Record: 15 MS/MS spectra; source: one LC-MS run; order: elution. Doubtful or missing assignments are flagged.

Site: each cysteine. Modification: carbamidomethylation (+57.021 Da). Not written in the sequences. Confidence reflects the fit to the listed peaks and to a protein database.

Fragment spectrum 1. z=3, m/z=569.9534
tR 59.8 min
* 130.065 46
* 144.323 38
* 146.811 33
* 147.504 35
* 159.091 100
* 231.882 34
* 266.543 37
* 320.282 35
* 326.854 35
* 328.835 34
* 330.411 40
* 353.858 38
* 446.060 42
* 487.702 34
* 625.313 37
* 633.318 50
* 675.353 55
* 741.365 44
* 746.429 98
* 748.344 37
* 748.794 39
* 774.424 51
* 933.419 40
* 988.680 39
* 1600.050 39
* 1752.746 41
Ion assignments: 633.318 is y6+ | 748.344 is y7+ | 675.353 is b6+ | 774.424 is b7+ | 746.429 is a7+ | 159.091 is imm(W)
Candidate sequences:
- GAIRYNVWDTAGQEK, probability 90%
Intensity explained: 34%
Bond coverage: 4 of 14
Taxon: Sparus aurata

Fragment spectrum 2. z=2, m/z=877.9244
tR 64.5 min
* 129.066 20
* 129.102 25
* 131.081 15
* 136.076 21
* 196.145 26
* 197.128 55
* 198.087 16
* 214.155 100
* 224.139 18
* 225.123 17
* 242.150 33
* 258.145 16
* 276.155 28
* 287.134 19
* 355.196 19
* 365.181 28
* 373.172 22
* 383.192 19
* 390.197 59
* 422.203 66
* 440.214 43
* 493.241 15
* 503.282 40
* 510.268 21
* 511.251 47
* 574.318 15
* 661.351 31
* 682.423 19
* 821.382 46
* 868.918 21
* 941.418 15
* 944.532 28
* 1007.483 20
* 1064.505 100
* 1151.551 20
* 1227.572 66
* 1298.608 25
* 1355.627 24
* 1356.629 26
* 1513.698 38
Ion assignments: 276.155 is y2+ | 390.197 is y3+ | 503.282 is y4+ | 574.318 is y5+ | 661.351 is y6+ | 821.382 is y7+ | 1007.483 is y9+ | 1064.505 is y10+ | 1227.572 is y11+ | 1298.608 is y12+ | 1355.627 is y13+ | 1513.698 is y15+ | 242.150 is b2+ | 129.102 is y1-H2O+ | 258.145 is y2-H2O+ | 373.172 is y3-NH3+ | 224.139 is b2-H2O+ | 225.123 is b2-NH3+ | 383.192 is b4-NH3+ | 440.214 is b5-NH3+ | 510.268 is b6-H2O+ | 511.251 is b6-NH3+ | 214.155 is a2+ | 868.918 is parent-H2O++ | 129.066 is internal-GA | 287.134 is internal-GTGA | 136.076 is imm(Y) | 1356.629 is y13+ isotope
Candidate sequences:
- QIGTGAYGSVCSAINEK, probability 99%
Intensity explained: 75%
Bond coverage: 12 of 16
Taxon: Sparus aurata

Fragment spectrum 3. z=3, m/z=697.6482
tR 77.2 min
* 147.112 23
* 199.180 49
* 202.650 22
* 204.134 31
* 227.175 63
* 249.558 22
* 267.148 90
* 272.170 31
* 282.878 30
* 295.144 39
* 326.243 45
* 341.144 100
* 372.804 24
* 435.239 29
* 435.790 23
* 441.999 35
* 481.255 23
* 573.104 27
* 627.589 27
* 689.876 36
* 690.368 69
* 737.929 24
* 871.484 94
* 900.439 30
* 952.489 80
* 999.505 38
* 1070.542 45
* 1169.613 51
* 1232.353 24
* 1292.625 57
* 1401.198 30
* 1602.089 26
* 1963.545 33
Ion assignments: 147.112 is y1+ | 435.239 is y3+ | 952.489 is y8+ | 1292.625 is y12+ | 295.144 is b2+ | 267.148 is a2+ | 341.144 is internal-PGAD
Candidate sequences:
- FFSEGCAPGADPSSVFCKK, probability 90%
Intensity explained: 31%
Bond coverage: 5 of 18
Probably co-isolated: LIVAVEQEEIPR/2 at m/z 698.40, with 227.175 is b2+ | 272.170 is y2+ | 326.243 is b3+ | 900.439 is y7+ | 999.505 is y8+ | 1070.542 is y9+ | 1169.613 is y10+

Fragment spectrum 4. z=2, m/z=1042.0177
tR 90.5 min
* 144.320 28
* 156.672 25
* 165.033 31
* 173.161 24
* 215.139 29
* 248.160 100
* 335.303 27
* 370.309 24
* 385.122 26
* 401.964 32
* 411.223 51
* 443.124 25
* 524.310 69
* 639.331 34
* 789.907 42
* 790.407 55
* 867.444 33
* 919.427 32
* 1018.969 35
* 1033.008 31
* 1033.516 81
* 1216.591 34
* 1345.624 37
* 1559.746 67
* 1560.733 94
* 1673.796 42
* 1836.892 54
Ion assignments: 248.160 is y2+ | 411.223 is y3+ | 524.310 is y4+ | 639.331 is y5+ | 867.444 is y7+ | 789.907 is y14++ | 919.427 is b8+ | 1216.591 is b11+ | 1345.624 is b12+ | 1559.746 is b14+ | 215.139 is a2+ | 1033.008 is parent-H2O++ | 1033.516 is parent-NH3++ | 790.407 is y14++ isotope
Candidate sequences:
- EIFDSRGNPTVEVDLYTK, probability 90%
Intensity explained: 60%
Bond coverage: 8 of 17
Taxon: Sparus aurata

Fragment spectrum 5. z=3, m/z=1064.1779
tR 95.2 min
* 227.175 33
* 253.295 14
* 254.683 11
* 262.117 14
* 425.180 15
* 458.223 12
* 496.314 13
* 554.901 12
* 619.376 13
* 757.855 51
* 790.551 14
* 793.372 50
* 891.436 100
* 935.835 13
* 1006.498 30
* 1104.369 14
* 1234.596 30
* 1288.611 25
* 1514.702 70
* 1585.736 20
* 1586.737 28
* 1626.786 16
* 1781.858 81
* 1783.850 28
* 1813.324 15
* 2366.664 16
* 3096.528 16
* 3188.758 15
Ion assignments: 1288.611 is y11+ | 1514.702 is y13+ | 757.855 is y13++ | 1585.736 is y14+ | 793.372 is y14++ | 1781.858 is y16+ | 891.436 is y16++ | 227.175 is b2+ | 262.117 is internal-FN | 425.180 is internal-YFN | 458.223 is internal-LSQE | 1586.737 is y14+ isotope
Candidate sequences:
- LLSQEEGEYFNVPVAPEGEEGNEELRQK, probability 60%

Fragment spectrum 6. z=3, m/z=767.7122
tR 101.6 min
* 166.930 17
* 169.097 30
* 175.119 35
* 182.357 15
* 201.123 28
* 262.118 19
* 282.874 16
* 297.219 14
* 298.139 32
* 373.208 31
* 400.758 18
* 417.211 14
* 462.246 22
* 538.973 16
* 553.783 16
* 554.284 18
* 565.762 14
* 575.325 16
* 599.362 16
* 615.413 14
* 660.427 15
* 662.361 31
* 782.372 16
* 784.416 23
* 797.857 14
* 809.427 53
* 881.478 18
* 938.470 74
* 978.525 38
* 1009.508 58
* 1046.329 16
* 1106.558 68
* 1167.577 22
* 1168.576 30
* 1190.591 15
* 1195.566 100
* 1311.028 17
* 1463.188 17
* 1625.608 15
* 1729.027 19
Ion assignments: 175.119 is y1+ | 462.246 is y3+ | 575.325 is y4+ | 662.361 is y5+ | 1106.558 is y9+ | 553.783 is y9++ | 782.372 is y14++ | 809.427 is b9+ | 938.470 is b10+ | 1009.508 is b11+ | 1195.566 is b13+ | 1167.577 is a13+ | 169.097 is internal-PA | 201.123 is internal-SI | 298.139 is internal-EPA | 554.284 is y9++ isotope | 1168.576 is a13+ isotope
Candidate sequences:
- AGGPGLERAEAGEPAEFSIWTR, probability 90%
Intensity explained: 61%
Bond coverage: 9 of 21
Taxon: Sparus aurata

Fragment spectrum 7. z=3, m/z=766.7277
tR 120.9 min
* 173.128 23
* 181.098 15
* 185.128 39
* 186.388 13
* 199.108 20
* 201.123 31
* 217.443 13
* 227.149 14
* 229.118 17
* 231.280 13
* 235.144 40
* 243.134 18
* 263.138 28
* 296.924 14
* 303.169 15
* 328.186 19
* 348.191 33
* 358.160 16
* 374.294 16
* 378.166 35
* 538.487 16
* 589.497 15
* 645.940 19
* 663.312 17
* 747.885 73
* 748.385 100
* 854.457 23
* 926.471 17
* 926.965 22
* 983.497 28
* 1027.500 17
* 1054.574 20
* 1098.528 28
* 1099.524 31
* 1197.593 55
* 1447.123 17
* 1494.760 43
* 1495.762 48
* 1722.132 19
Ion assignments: 854.457 is y7+ | 983.497 is y8+ | 1098.528 is y9+ | 1197.593 is y10+ | 1494.760 is y13+ | 747.885 is y13++ | 185.128 is b2+ | 348.191 is b3+ | 328.186 is internal-VDL | 358.160 is internal-DLE | 378.166 is internal-YVD | 748.385 is y13++ isotope | 1099.524 is y9+ isotope | 1495.762 is y13+ isotope
Candidate sequences:
- ALYVDLEPTVVDEVRTGMYK, probability 90%
Intensity explained: 55%
Bond coverage: 7 of 19
Taxon: Sparus aurata

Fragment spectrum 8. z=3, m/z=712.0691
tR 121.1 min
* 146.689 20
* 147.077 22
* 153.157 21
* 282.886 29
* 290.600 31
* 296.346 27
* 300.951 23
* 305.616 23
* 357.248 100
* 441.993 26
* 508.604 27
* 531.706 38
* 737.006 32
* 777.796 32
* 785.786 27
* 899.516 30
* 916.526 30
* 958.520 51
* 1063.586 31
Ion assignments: 357.248 is y3+ | 958.520 is y10+ | 916.526 is b8+ | 1063.586 is b9+ | 899.516 is b8-NH3+
Candidate sequences:
- VFRLPTTTFIGGSESALPLK, probability 60%

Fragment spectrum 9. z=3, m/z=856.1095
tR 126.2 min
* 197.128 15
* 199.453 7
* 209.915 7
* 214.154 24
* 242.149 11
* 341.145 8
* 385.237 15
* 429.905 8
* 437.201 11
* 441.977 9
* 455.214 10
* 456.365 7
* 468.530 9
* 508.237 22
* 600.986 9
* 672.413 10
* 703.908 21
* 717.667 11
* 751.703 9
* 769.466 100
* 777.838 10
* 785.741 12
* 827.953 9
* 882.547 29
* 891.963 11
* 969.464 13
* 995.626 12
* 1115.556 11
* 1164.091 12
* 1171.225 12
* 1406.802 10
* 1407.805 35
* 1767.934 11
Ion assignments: 672.413 is y6+ | 769.466 is y7+ | 385.237 is y7++ | 882.547 is y8+ | 995.626 is y9+ | 1406.802 is y13+ | 703.908 is y13++ | 242.149 is b2+ | 455.214 is b4-NH3+ | 214.154 is a2+ | 341.145 is internal-PEN
Candidate sequences:
- QLETALEEMDPENALLPAGLRQK, probability 90%
Intensity explained: 49%
Bond coverage: 6 of 22
Taxon: Sparus aurata

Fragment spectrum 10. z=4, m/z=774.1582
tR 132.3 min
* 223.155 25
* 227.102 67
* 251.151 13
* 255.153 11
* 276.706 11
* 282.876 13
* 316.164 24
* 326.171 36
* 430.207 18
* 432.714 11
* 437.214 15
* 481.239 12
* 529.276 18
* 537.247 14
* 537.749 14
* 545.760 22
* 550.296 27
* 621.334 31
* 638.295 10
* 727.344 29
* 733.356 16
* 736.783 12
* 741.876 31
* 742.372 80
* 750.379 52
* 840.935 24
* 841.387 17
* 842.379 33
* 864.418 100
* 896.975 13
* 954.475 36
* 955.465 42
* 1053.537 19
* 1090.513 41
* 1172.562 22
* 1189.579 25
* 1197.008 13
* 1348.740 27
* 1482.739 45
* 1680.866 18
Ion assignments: 727.344 is y8+ | 841.387 is y9+ | 954.475 is y10+ | 1053.537 is y11+ | 1482.739 is y15+ | 741.876 is y15++ | 251.151 is b2+ | 437.214 is b4+ | 550.296 is b5+ | 621.334 is b6+ | 750.379 is b7+ | 864.418 is b8+ | 432.714 is b8++ | 481.239 is b9++ | 1090.513 is b10+ | 545.760 is b10++ | 1189.579 is b11+ | 733.356 is y15-NH3++ | 537.247 is b10-NH3++ | 1172.562 is b11-NH3+ | 223.155 is a2+ | 227.102 is internal-PE | 316.164 is internal-PAF | 326.171 is internal-PEV | 430.207 is internal-PAFN | 529.276 is internal-PAFNV | 537.749 is b10-NH3++ isotope
Candidate sequences:
- HIADLAENPEVILPVPAFNVINGGSHAGNK, probability 90%
Intensity explained: 72%
Bond coverage: 14 of 29
Taxon: Sparus aurata

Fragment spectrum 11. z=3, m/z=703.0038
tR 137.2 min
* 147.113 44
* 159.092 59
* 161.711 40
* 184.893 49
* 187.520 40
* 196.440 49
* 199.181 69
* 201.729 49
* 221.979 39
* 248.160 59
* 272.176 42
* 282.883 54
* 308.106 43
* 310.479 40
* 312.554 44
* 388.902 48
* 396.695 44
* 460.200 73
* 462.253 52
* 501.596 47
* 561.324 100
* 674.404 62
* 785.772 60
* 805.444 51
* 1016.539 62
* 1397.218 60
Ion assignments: 147.113 is y1+ | 248.160 is y2+ | 462.253 is y4+ | 561.324 is y5+ | 674.404 is y6+ | 805.444 is y7+ | 1016.539 is y9+ | 460.200 is b3+ | 272.176 is a2+ | 308.106 is internal-CF | 159.092 is imm(W)
Candidate sequences:
- IWCFGPDGTGPNMLVDVTK, probability 90%
Intensity explained: 47%
Bond coverage: 8 of 18

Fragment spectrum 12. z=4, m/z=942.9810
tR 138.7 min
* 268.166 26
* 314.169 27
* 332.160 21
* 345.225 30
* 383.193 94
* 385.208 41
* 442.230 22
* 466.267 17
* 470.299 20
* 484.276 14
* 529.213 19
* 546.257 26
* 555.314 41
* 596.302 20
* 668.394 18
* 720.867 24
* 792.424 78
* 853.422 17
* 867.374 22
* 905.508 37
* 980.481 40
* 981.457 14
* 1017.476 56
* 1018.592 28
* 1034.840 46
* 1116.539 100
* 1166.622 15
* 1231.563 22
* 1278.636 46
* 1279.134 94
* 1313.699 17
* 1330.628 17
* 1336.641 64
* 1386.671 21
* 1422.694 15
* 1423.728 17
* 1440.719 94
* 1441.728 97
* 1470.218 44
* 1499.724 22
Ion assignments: 345.225 is y3+ | 1017.476 is y9+ | 1116.539 is y10+ | 1440.719 is y13+ | 720.867 is y13++ | 1278.636 is y23++ | 385.208 is b4+ | 555.314 is b6+ | 668.394 is b7+ | 1422.694 is y13-H2O+ | 268.166 is internal-PAV | 314.169 is internal-IAE | 332.160 is internal-YPA | 383.193 is internal-PAVD | 1279.134 is y23++ isotope | 1441.728 is y13+ isotope
Candidate sequences:
- AIAELGIYPAVDPLDSTSRIMDPNIVGAEHYDVAR, probability 60%

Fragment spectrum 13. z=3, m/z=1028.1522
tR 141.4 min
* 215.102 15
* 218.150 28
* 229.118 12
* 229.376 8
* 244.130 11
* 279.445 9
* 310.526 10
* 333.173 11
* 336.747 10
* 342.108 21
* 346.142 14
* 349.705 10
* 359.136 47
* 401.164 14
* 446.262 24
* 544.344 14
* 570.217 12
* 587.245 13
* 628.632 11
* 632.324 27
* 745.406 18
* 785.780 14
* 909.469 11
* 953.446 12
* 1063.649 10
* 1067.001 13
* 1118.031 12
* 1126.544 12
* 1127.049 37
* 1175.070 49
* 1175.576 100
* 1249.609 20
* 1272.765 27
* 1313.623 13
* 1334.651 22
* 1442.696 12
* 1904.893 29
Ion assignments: 218.150 is y2+ | 333.173 is y3+ | 446.262 is y4+ | 632.324 is y6+ | 745.406 is y7+ | 1334.651 is y12+ | 1126.544 is y20++ | 1175.070 is y21++ | 359.136 is b3+ | 587.245 is b5+ | 1118.031 is y20-NH3++ | 401.164 is internal-GDVE | 1175.576 is y21++ isotope
Candidate sequences:
- WGDVEFPPPFGREAYPEEAYIADLDAK, probability 90%
Intensity explained: 52%
Bond coverage: 10 of 26
Taxon: Sparus aurata

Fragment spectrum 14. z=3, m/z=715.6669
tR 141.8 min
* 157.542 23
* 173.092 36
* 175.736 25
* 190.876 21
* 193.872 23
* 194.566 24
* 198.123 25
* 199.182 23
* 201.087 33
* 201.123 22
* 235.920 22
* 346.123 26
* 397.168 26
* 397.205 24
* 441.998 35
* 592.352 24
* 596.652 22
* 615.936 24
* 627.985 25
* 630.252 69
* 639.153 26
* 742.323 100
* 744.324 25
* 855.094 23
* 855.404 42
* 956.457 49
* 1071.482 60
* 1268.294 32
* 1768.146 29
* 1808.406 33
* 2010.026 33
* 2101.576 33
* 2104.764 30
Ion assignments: 397.205 is y3+ | 742.323 is y6+ | 855.404 is y7+ | 956.457 is y8+ | 1071.482 is y9+ | 201.087 is b2+ | 630.252 is b6-H2O+ | 744.324 is b7-NH3+ | 173.092 is a2+ | 201.123 is internal-LS | 346.123 is internal-SEE
Candidate sequences:
- EAFDNAIAELDTLSEESYK, probability 90%
Intensity explained: 46%
Bond coverage: 6 of 18
Taxon: Sparus aurata

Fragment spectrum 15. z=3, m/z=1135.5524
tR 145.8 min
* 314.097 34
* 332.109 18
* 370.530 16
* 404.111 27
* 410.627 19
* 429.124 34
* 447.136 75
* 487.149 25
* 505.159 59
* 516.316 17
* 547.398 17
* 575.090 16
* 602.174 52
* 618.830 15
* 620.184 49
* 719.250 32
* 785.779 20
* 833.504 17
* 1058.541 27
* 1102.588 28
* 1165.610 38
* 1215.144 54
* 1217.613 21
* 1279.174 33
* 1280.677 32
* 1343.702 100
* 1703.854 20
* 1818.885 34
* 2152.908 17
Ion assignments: 1102.588 is y9+ | 1217.613 is y10+ | 1703.854 is y15+ | 1818.885 is y16+ | 1058.541 is y19++ | 1165.610 is y21++ | 1215.144 is y22++ | 1279.174 is y23++ | 1343.702 is y24++ | 404.111 is b3+ | 505.159 is b4+ | 620.184 is b5+ | 719.250 is b6+ | 487.149 is b4-H2O+ | 602.174 is b5-H2O+ | 314.097 is internal-DDT-H2O | 332.109 is internal-DDT | 447.136 is internal-DDTD
Candidate sequences:
- [Acetyl]-MDDTDVEQVTLALLDAATDKDSEVQEQVRK, probability 90%
Intensity explained: 77%
Bond coverage: 12 of 29
Taxon: Sparus aurata

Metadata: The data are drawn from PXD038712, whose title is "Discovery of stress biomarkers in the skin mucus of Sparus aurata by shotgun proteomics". The material is from Sparus aurata. Recorded for this sample: material: skin mucus; treatment: hypoxia. The digesting enzyme was trypsin. Spectra from Q Exactive.